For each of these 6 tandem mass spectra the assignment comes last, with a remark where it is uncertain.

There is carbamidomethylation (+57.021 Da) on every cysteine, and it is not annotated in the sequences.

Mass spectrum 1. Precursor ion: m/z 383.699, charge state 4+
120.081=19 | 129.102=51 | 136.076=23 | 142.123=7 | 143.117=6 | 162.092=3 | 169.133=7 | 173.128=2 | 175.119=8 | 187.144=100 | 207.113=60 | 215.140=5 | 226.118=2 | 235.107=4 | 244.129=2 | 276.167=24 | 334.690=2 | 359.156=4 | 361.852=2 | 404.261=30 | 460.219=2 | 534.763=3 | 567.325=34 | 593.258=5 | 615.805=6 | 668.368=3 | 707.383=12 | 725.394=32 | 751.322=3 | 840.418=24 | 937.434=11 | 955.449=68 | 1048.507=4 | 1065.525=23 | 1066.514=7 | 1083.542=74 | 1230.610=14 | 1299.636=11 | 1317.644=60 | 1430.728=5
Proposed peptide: TTILGHSMGGM[Oxidation]LAAR
Assignment confidence: 30%
Alternatives: TTILGHSM[Oxidation]GGMLAAR (10%); DVVAVSNTLDHFSK (10%); none of these (50%)
Matched peaks (first sequence):
120.081=19 = none | 129.102=51 = none | 136.076=23 = none | 142.123=7 = none | 143.117=6 = none | 162.092=3 = none | 169.133=7 = none | 173.128=2 = none | 175.119=8 = y1 | 187.144=100 = none | 207.113=60 = none | 215.140=5 = none | 226.118=2 = none | 235.107=4 = none | 244.129=2 = none | 276.167=24 = none | 334.690=2 = none | 359.156=4 = none | 361.852=2 = none | 404.261=30 = none | 460.219=2 = none | 534.763=3 = none | 567.325=34 = none | 593.258=5 = none | 615.805=6 = none | 668.368=3 = none | 707.383=12 = none | 725.394=32 = none | 751.322=3 = none | 840.418=24 = none | 937.434=11 = none | 955.449=68 = b10 | 1048.507=4 = none | 1065.525=23 = none | 1066.514=7 = none | 1083.542=74 = none | 1230.610=14 = none | 1299.636=11 = none | 1317.644=60 = none | 1430.728=5 = y14

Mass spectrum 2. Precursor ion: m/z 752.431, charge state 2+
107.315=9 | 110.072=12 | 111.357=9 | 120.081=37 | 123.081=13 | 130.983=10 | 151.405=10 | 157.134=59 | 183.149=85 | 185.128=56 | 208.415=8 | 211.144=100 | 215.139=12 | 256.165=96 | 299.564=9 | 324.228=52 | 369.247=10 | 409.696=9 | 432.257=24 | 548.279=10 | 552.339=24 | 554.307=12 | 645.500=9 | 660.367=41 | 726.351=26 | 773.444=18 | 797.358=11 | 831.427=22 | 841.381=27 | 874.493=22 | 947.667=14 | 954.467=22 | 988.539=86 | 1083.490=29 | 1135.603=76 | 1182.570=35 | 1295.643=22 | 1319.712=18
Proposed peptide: AIALFNTILDTVGR
Assignment confidence: 99%
Alternatives: none found
Theoretical neutral mass: 1502.8457 Da; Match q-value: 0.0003; Organism: Flavobacterium johnsoniae; Order not fixed by the main ion series: A1-I2, L9-D10, T11-R14
Matched peaks:
107.315=9 = none | 110.072=12 = none | 111.357=9 = none | 120.081=37 = imm. F | 123.081=13 = none | 130.983=10 = none | 151.405=10 = none | 157.134=59 = a2 | 183.149=85 = none | 185.128=56 = b2 | 208.415=8 = none | 211.144=100 = none | 215.139=12 = internal TI | 256.165=96 = b3 | 299.564=9 = none | 324.228=52 = none | 369.247=10 = b4 | 409.696=9 = none | 432.257=24 = y4 | 548.279=10 = none | 552.339=24 = none | 554.307=12 = none | 645.500=9 = none | 660.367=41 = y6 | 726.351=26 = none | 773.444=18 = y7 | 797.358=11 = none | 831.427=22 = none | 841.381=27 = none | 874.493=22 = y8 | 947.667=14 = none | 954.467=22 = none | 988.539=86 = y9 | 1083.490=29 = none | 1135.603=76 = y10 | 1182.570=35 = none | 1295.643=22 = none | 1319.712=18 = y12

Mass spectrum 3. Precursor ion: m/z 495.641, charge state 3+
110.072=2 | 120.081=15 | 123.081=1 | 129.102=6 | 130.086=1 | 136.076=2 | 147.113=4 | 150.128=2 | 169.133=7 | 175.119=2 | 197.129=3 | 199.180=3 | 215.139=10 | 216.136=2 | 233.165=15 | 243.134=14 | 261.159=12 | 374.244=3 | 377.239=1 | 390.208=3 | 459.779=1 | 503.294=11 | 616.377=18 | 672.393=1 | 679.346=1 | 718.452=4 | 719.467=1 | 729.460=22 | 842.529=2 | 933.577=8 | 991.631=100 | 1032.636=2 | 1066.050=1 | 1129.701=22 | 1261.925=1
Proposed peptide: LEIPVSKPFITLK
Assignment confidence: 99%
Alternatives: none found
Theoretical neutral mass: 1483.9014 Da; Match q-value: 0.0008; Organism: Flavobacterium johnsoniae; Order not fixed by the main ion series: L1-E2, S6-K7, P8-L12
Matched peaks:
110.072=2 = none | 120.081=15 = imm. F | 123.081=1 = none | 129.102=6 = y1-H2O | 130.086=1 = y1-NH3 | 136.076=2 = none | 147.113=4 = y1 | 150.128=2 = none | 169.133=7 = none | 175.119=2 = none | 197.129=3 = none | 199.180=3 = none | 215.139=10 = a2 | 216.136=2 = none | 233.165=15 = none | 243.134=14 = b2 | 261.159=12 = none | 374.244=3 = none | 377.239=1 = y10^3 | 390.208=3 = none | 459.779=1 = none | 503.294=11 = none | 616.377=18 = none | 672.393=1 = none | 679.346=1 = none | 718.452=4 = y6 | 719.467=1 = none | 729.460=22 = none | 842.529=2 = none | 933.577=8 = y8 | 991.631=100 = none | 1032.636=2 = y9 | 1066.050=1 = none | 1129.701=22 = y10 | 1261.925=1 = none

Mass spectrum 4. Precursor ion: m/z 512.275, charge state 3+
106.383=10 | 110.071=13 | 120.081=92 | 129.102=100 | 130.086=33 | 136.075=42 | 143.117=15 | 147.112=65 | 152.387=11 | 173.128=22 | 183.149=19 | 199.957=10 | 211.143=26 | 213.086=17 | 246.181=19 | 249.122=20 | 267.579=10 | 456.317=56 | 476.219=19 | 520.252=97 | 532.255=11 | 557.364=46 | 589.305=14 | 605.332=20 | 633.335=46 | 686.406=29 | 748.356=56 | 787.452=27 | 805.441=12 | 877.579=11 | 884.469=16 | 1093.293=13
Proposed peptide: DRFTLDTETPLVK
Assignment confidence: 99%
Alternatives: none found
Theoretical neutral mass: 1533.8039 Da; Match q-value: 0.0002; Organism: Flavobacterium johnsoniae; Order not fixed by the main ion series: D1-T4, P10-L11
Matched peaks:
106.383=10 = none | 110.071=13 = none | 120.081=92 = imm. F | 129.102=100 = y1-H2O | 130.086=33 = y1-NH3 | 136.075=42 = none | 143.117=15 = none | 147.112=65 = y1 | 152.387=11 = none | 173.128=22 = none | 183.149=19 = internal PL-CO | 199.957=10 = none | 211.143=26 = internal PL | 213.086=17 = none | 246.181=19 = y2 | 249.122=20 = internal FT | 267.579=10 = none | 456.317=56 = y4 | 476.219=19 = none | 520.252=97 = b4 | 532.255=11 = none | 557.364=46 = y5 | 589.305=14 = none | 605.332=20 = none | 633.335=46 = b5 | 686.406=29 = y6 | 748.356=56 = b6 | 787.452=27 = y7 | 805.441=12 = none | 877.579=11 = none | 884.469=16 = y8-H2O | 1093.293=13 = none

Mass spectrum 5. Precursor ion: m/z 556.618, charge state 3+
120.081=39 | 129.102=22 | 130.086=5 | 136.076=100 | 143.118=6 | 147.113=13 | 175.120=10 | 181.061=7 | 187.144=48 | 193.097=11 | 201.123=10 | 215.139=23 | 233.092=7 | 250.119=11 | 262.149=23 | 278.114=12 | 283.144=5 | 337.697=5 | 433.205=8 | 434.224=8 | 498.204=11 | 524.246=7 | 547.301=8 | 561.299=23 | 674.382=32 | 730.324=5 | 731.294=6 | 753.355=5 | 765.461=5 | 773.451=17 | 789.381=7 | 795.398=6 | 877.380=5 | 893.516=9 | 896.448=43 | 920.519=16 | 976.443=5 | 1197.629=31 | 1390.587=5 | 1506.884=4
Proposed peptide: QNDLNYFVIKEER
Assignment confidence: 99%
Alternatives: none found
Theoretical neutral mass: 1666.8315 Da; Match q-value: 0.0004; Order not fixed by the main ion series: Q1-L4, N5-Y6
Matched peaks:
120.081=39 = imm. F | 129.102=22 = none | 130.086=5 = none | 136.076=100 = imm. Y | 143.118=6 = none | 147.113=13 = none | 175.120=10 = y1 | 181.061=7 = none | 187.144=48 = none | 193.097=11 = none | 201.123=10 = none | 215.139=23 = none | 233.092=7 = none | 250.119=11 = internal NY-CO | 262.149=23 = none | 278.114=12 = internal NY | 283.144=5 = none | 337.697=5 = y5^2 | 433.205=8 = y3 | 434.224=8 = none | 498.204=11 = none | 524.246=7 = none | 547.301=8 = none | 561.299=23 = y4 | 674.382=32 = y5 | 730.324=5 = none | 731.294=6 = b6-NH3 | 753.355=5 = none | 765.461=5 = none | 773.451=17 = y6 | 789.381=7 = none | 795.398=6 = none | 877.380=5 = b7-H2O | 893.516=9 = none | 896.448=43 = none | 920.519=16 = y7 | 976.443=5 = b8-H2O | 1197.629=31 = y9 | 1390.587=5 = none | 1506.884=4 = none

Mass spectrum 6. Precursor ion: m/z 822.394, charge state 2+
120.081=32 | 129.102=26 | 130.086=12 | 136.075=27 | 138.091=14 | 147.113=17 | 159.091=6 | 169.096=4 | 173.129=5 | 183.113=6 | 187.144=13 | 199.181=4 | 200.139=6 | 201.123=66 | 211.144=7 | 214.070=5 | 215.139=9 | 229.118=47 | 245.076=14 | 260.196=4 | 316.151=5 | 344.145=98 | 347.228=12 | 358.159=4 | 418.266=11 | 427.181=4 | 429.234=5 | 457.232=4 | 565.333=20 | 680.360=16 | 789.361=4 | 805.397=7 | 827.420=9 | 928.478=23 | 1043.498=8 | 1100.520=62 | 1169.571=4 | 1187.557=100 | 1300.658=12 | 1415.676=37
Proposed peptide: VEDLSGDTFDFASLK
Assignment confidence: 99%
Alternatives: none found
Theoretical neutral mass: 1642.7726 Da; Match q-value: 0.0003; Order not fixed by the main ion series: V1-E2
Matched peaks:
120.081=32 = imm. F | 129.102=26 = y1-H2O | 130.086=12 = y1-NH3 | 136.075=27 = none | 138.091=14 = none | 147.113=17 = y1 | 159.091=6 = none | 169.096=4 = none | 173.129=5 = none | 183.113=6 = none | 187.144=13 = none | 199.181=4 = none | 200.139=6 = none | 201.123=66 = a2 | 211.144=7 = none | 214.070=5 = none | 215.139=9 = none | 229.118=47 = b2 | 245.076=14 = internal ED | 260.196=4 = y2 | 316.151=5 = a3 | 344.145=98 = b3 | 347.228=12 = y3 | 358.159=4 = internal EDL | 418.266=11 = y4 | 427.181=4 = none | 429.234=5 = a4 | 457.232=4 = b4 | 565.333=20 = y5 | 680.360=16 = y6 | 789.361=4 = none | 805.397=7 = none | 827.420=9 = y7 | 928.478=23 = y8 | 1043.498=8 = y9 | 1100.520=62 = y10 | 1169.571=4 = none | 1187.557=100 = y11 | 1300.658=12 = none | 1415.676=37 = y13

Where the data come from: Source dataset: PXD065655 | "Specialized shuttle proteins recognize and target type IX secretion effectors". The analysed material came from Flavobacterium johnsoniae. Cells cross-linked with DSSO, lysed in DDM, anti-GFP agarose pull-down, short SDS-PAGE stacking, in-gel trypsin digest; nanoLC C18 50 cm, Q Exactive Plus, data-dependent top-10 HCD, label-free quantification. The peptides come from proteins digested with trypsin. The instrument used was Q Exactive Plus. These are deconvoluted peaks, so an ion of higher charge, the precursor included, can appear at its 1+ m/z.